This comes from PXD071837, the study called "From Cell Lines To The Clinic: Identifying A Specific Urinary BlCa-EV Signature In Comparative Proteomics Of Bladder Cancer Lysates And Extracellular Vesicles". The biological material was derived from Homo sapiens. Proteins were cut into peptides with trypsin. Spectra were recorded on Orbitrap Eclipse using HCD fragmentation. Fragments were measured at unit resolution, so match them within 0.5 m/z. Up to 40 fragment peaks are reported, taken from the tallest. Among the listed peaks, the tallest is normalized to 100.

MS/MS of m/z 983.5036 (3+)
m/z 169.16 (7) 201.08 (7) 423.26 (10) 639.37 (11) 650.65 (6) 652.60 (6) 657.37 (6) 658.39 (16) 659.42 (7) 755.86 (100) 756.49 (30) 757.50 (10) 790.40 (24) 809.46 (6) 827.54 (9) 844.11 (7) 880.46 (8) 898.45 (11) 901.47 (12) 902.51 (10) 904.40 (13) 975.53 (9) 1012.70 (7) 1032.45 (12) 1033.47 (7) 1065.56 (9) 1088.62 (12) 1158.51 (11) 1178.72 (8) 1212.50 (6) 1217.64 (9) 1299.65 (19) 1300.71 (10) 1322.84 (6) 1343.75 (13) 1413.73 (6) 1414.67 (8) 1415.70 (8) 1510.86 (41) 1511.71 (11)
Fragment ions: 201.08: b2+; 901.47: y8+; 1032.45: y9+; 1033.47: y9+ iso1; 1065.56: b10+; 1178.72: b11+; 1299.65: y12+; 1300.71: y12+ iso1; 1322.84: b13+; 1414.67: y13+; 1415.70: y13+ iso1
Potential peptides:
- SLSVHPLSMLLSGIVDPAVMGGFSNYEK (0.90)
Mass error: +2.2 ppm; Matched intensity: 20%; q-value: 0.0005; From protein: Dedicator of cytokinesis protein 5 (DOCK5, Q9H7D0); Taxon: Homo sapiens